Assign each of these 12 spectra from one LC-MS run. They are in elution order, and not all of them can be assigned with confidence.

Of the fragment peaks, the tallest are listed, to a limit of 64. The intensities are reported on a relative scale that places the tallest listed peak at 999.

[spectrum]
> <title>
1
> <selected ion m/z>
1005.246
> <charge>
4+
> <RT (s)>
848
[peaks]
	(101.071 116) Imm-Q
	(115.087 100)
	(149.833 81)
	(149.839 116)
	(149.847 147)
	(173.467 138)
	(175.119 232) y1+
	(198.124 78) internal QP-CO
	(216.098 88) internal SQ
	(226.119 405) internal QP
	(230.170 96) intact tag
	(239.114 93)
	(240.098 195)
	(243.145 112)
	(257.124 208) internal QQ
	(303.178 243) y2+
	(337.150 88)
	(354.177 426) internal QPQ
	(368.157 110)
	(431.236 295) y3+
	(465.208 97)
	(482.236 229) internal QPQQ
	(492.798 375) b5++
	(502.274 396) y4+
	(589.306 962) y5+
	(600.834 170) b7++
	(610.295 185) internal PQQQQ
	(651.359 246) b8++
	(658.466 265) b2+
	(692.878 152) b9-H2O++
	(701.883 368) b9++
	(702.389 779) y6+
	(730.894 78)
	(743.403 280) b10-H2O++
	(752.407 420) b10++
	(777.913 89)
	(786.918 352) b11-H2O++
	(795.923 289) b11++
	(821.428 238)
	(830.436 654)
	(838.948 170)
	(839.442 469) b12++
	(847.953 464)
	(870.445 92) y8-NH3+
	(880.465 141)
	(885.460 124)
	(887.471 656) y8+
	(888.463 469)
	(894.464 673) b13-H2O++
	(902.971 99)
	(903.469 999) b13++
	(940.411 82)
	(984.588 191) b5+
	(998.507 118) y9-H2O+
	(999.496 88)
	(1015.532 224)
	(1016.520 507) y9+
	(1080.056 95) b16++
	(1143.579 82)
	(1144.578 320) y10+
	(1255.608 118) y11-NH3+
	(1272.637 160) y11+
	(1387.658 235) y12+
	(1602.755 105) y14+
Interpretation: [+229.1629]-AK[+229.1629]PNDSETTTSSQPQQQQSQDQQQ[+0.9840]GQLSAQQR isolated at M+1 (tentative) / [+229.1629]-AK[+229.1629]PNDSETTTSSQPQ[+0.9840]QQQSQDQQ[+0.9840]QGQLSAQQR (doubtful) / [+229.1629]-AK[+229.1629]PNDSETTTSSQPQ[+0.9840]QQQSQDQ[+0.9840]QQGQLSAQQR (doubtful)

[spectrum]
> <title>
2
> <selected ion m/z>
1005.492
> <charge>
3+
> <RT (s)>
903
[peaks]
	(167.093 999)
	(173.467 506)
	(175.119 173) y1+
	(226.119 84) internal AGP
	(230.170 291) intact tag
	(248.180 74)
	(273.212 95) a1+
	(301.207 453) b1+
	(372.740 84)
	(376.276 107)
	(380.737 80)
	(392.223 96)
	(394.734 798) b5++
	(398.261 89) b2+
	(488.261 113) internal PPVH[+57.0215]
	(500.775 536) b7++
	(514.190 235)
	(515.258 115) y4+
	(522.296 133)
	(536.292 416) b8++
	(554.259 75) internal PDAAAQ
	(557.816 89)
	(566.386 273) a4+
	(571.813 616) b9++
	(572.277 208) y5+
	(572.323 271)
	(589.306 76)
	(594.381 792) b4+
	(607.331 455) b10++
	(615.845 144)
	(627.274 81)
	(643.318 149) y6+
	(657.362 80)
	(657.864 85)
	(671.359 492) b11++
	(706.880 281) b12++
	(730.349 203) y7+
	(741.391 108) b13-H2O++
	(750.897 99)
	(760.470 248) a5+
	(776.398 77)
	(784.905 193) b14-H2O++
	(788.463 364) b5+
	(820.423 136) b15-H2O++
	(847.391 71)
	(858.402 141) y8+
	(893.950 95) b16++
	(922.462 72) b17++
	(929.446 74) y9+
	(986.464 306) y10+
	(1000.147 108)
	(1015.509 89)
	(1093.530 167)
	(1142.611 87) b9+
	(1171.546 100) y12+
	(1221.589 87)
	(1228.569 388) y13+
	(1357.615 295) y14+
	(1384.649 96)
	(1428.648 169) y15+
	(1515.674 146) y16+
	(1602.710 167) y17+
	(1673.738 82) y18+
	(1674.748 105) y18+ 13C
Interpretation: [+229.1629]-APPVH[+57.0215]PDAAAQASSAEGGQGAQSAGPNER (fairly confident)
Cleavages seen: 23 of 28; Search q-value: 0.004

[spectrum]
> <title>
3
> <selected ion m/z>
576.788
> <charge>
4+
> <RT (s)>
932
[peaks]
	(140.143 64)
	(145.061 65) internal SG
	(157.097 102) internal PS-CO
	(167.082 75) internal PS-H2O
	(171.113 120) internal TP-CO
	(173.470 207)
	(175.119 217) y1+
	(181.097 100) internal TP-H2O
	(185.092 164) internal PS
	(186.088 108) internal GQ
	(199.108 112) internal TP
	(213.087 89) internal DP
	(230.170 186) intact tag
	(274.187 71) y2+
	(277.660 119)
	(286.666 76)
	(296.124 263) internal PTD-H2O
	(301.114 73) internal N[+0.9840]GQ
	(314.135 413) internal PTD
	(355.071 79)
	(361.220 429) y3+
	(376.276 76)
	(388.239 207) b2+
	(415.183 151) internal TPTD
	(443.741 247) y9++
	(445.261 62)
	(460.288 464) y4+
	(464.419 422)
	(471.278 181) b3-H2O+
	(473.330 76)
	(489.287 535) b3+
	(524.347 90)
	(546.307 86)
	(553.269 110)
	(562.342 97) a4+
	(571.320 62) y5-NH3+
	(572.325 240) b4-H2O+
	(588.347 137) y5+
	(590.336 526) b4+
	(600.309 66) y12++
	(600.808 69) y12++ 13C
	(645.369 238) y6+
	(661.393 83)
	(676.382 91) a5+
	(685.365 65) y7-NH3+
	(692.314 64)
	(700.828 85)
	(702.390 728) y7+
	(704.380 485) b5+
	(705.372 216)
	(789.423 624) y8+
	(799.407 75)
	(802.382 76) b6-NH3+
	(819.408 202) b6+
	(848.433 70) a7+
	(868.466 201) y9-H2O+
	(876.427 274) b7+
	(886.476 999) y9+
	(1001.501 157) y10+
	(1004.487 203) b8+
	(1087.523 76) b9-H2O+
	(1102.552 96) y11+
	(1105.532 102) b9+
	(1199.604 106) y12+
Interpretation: [+229.1629]-GTTTNN[+0.9840]GQTPTDPSGGQVSVR (fairly confident)
Cleavages seen: 19 of 20; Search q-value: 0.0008

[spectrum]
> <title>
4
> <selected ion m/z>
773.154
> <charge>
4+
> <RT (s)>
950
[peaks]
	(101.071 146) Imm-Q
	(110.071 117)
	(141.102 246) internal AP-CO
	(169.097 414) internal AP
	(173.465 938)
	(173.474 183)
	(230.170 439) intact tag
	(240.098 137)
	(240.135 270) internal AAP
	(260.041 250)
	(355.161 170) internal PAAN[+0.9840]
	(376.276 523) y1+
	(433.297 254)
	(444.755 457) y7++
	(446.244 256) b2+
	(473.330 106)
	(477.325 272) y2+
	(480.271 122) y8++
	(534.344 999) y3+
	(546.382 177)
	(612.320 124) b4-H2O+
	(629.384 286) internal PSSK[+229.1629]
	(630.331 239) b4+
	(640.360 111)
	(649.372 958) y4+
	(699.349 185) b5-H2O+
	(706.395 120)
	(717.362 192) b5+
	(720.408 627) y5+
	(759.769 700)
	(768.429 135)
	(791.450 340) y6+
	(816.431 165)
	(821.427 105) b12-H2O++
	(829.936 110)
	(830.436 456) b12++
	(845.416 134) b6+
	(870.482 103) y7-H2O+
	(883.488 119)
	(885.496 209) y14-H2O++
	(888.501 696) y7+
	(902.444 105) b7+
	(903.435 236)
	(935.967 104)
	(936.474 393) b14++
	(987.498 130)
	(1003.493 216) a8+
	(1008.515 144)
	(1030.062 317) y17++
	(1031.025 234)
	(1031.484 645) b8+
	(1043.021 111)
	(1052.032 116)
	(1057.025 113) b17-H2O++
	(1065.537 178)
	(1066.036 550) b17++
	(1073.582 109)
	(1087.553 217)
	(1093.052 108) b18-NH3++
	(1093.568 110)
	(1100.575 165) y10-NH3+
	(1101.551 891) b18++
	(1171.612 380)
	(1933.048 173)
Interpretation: [+229.1629]-ESPSSQGQ[+0.9840]PSSK[+229.1629]PDTSAAPAAN[+0.9840]GTK[+229.1629] (fairly confident) / [+229.1629]-ESPSSQ[+0.9840]GQPSSK[+229.1629]PDTSAAPAAN[+0.9840]GTK[+229.1629] (doubtful)
Too few site-determining ions to place the modification firmly.
Cleavages seen: 16 of 24

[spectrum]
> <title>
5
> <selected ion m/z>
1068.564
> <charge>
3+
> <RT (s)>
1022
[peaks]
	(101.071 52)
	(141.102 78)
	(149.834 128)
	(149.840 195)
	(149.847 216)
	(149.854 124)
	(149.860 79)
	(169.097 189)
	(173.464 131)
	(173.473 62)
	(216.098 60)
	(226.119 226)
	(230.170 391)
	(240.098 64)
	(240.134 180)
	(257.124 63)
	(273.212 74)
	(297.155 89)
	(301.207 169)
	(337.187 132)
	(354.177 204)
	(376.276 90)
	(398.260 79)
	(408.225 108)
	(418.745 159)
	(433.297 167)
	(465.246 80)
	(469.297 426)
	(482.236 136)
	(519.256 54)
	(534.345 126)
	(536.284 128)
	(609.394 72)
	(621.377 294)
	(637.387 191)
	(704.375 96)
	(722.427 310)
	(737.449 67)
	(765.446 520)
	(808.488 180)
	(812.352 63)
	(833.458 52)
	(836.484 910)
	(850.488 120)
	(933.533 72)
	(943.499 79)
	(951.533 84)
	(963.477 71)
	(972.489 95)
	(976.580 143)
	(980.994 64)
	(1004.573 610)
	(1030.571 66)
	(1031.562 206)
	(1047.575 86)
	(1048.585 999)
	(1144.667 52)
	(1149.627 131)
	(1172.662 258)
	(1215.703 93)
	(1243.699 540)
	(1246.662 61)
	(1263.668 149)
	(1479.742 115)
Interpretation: none found

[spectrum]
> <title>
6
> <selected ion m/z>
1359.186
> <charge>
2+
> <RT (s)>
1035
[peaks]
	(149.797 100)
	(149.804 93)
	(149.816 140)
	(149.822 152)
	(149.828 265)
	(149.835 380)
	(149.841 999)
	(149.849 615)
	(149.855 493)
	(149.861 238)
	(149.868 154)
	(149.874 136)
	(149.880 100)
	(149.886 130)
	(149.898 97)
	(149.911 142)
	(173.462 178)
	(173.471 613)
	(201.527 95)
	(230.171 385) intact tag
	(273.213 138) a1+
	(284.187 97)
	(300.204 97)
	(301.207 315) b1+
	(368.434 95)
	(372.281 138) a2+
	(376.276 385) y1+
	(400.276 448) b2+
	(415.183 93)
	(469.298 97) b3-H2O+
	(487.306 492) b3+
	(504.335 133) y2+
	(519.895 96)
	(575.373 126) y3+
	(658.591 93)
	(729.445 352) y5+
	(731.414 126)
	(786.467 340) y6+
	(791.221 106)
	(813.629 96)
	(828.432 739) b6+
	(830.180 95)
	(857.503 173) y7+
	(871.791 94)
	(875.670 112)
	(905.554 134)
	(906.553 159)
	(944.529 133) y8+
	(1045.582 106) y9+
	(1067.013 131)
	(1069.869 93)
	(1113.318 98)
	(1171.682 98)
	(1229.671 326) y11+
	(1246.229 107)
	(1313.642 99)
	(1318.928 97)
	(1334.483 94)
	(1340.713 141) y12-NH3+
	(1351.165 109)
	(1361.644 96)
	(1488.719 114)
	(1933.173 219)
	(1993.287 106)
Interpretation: [+229.1629]-AVSPEN[+0.9840]GTGTTDQPSTSAGPGAQK[+229.1629] (fairly confident)
Cleavages seen: 13 of 23; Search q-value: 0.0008

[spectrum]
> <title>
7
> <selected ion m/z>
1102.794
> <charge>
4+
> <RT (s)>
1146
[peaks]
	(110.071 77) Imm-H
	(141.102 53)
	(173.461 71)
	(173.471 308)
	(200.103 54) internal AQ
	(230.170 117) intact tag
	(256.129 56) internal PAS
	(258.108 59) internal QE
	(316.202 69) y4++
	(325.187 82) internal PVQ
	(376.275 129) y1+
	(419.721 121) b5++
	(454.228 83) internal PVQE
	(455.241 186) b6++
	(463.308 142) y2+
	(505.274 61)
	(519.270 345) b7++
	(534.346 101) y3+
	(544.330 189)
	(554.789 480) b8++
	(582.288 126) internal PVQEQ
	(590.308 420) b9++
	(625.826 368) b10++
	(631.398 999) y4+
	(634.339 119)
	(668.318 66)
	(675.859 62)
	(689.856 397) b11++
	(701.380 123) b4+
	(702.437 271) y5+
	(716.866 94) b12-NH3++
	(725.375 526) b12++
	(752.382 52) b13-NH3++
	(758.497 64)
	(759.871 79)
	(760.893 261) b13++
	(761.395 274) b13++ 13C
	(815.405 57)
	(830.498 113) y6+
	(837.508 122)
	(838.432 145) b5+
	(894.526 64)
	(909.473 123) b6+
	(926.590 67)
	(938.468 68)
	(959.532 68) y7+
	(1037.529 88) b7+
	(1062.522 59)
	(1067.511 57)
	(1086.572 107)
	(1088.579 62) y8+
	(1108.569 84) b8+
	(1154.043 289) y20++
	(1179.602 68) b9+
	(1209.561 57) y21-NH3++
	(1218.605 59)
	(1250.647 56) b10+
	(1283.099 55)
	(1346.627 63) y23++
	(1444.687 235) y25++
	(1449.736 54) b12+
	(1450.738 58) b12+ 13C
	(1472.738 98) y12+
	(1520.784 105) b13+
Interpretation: [+229.1629]-QTQNHAQAAAQAAPVQEQPASVEEEAPSAEEEQAPASK[+229.1629], carrying a sodium ion in place of a proton (+21.982 Da) at an undetermined site (fairly confident)

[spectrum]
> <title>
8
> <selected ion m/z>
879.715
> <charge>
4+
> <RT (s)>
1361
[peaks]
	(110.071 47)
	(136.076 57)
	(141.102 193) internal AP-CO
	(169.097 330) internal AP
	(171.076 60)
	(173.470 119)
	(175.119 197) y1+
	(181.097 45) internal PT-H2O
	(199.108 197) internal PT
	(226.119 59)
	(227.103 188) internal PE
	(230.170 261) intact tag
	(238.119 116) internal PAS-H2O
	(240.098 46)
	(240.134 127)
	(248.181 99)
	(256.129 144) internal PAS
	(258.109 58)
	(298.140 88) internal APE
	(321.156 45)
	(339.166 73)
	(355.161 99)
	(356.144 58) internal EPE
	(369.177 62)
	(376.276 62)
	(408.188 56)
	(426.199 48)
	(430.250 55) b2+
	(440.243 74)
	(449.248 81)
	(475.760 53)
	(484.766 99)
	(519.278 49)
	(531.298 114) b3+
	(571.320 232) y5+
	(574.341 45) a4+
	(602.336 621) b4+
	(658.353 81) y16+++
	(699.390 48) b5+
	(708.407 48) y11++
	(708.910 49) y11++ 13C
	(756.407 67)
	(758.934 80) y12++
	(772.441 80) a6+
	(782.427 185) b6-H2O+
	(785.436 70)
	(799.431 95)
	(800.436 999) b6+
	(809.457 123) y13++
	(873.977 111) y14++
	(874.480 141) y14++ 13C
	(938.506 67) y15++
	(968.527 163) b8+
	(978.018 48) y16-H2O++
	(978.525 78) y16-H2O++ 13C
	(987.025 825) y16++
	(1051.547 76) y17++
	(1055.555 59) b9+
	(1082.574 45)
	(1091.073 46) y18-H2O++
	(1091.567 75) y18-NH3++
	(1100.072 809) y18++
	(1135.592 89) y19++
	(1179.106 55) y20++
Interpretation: [+229.1629]-AETAPTPASTSAPEPEETTSTGK[+229.1629]LEPALDR isolated at M+3 (confident)
Cleavages seen: 19 of 29; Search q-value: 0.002

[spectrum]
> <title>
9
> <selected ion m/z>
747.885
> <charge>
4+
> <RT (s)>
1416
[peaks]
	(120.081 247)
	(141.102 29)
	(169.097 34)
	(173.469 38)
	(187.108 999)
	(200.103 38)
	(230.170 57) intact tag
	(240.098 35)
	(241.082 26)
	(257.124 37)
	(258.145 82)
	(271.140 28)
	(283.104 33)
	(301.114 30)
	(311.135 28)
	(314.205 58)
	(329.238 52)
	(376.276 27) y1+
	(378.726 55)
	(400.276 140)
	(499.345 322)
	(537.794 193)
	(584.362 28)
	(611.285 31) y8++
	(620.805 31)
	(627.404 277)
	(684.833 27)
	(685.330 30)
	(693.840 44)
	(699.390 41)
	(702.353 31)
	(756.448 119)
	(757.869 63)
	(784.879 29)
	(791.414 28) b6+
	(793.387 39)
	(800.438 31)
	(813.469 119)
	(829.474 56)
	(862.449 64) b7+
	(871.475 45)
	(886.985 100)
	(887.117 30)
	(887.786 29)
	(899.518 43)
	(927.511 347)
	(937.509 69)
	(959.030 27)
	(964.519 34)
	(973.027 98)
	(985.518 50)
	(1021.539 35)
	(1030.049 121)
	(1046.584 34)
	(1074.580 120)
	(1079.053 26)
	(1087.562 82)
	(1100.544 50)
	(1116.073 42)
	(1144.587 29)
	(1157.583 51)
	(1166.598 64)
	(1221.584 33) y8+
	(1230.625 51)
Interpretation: [+229.1629]-NATSSTAPPEPSSLPVPSC[+57.0215]EDQEK[+229.1629] isolated at M+2 (doubtful)

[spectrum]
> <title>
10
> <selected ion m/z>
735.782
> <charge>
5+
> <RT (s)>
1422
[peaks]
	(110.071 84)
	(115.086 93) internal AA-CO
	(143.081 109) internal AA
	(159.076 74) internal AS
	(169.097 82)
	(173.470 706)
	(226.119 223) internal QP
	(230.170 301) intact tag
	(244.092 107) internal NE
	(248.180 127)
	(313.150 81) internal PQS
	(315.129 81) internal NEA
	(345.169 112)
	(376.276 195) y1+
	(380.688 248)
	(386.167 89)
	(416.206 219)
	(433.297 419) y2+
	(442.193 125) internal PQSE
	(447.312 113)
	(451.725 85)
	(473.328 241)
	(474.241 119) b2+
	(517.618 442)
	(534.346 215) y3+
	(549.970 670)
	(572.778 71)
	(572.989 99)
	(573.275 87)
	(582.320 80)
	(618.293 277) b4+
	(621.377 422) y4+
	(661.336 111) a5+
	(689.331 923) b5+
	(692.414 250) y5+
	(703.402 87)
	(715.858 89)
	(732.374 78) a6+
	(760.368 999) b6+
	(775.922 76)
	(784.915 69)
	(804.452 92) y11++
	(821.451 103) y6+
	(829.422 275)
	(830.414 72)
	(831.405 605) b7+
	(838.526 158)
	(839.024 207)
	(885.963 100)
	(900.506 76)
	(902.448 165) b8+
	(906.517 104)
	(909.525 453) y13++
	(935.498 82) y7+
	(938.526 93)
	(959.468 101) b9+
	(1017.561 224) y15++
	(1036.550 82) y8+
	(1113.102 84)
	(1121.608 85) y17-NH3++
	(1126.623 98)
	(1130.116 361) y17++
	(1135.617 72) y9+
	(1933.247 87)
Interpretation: [+229.1629]-EDSGAAAAGN[+0.9840]AAAQPQSEPLK[+229.1629]DVTNEASTGK[+229.1629] isolated at M+1 (tentative) / [+229.1629]-EDSGAAAAGNAAAQ[+0.9840]PQSEPLK[+229.1629]DVTNEASTGK[+229.1629] isolated at M+1 (doubtful)

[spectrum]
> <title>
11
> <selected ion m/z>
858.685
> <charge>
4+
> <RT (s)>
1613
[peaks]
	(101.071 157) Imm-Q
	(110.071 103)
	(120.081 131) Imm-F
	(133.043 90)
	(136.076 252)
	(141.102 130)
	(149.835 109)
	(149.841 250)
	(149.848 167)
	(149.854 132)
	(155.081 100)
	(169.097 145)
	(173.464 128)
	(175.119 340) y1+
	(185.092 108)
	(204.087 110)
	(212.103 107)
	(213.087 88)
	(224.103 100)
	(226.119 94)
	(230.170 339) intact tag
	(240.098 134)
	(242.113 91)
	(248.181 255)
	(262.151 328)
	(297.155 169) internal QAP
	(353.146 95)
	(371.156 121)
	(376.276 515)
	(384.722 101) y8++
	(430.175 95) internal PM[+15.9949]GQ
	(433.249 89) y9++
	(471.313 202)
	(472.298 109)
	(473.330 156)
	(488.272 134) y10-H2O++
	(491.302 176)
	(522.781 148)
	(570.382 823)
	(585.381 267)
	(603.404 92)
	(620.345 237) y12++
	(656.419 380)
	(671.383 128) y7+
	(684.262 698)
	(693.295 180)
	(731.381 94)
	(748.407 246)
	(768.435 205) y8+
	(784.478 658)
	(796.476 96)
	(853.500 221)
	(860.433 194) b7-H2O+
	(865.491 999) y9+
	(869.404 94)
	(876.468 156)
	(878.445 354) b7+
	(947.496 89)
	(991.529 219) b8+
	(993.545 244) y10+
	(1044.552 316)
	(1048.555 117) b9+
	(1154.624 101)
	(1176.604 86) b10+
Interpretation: [+229.1629]-SSGQTSTIGQTPMGQAPM[+15.9949]GQFVQPPPSAGALR isolated at M+2 (tentative) / [+229.1629]-SSGQTSTIGQTPM[+15.9949]GQAPMGQFVQPPPSAGALR isolated at M+2 (doubtful)
Too few site-determining ions to place the modification firmly.

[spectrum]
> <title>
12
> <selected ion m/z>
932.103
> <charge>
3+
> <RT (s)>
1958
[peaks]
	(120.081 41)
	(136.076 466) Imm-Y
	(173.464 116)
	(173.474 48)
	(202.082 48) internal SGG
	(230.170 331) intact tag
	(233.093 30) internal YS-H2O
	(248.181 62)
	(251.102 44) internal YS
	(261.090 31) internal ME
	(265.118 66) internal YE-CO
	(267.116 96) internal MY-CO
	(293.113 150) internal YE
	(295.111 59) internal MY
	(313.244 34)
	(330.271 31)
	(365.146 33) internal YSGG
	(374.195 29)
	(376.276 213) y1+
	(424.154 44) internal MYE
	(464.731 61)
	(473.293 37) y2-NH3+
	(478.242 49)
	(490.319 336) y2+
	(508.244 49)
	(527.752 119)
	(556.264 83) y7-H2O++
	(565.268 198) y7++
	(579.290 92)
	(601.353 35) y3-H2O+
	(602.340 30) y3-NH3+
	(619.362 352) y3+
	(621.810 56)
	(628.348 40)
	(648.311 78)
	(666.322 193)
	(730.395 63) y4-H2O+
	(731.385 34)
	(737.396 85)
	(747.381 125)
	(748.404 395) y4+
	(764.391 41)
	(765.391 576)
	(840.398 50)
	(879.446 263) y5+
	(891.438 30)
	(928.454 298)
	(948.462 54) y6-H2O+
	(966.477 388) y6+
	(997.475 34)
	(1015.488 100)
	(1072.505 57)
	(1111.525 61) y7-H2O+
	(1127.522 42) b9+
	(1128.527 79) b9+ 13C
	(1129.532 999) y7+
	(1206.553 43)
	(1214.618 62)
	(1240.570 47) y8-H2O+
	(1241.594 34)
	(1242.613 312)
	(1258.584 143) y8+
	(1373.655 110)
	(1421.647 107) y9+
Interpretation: [+229.1629]-N[+0.9840]MTSVYSGGLMYEYSMEENK[+229.1629] isolated at M+2 (fairly confident)
Cleavages seen: 10 of 19

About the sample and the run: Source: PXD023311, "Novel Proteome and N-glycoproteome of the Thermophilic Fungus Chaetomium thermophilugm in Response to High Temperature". The sample was sourced from Thermochaetoides thermophila. Experimental condition: strain: CGMCC 3.17990; material: mycelium; medium: CCM medium; time: 3 days growth; temperature: 30, 50 and 55 °C mixed in one TMT set; fraction: 2. The protease used was trypsin. Recorded with HCD fragmentation (instrument: Q Exactive Plus).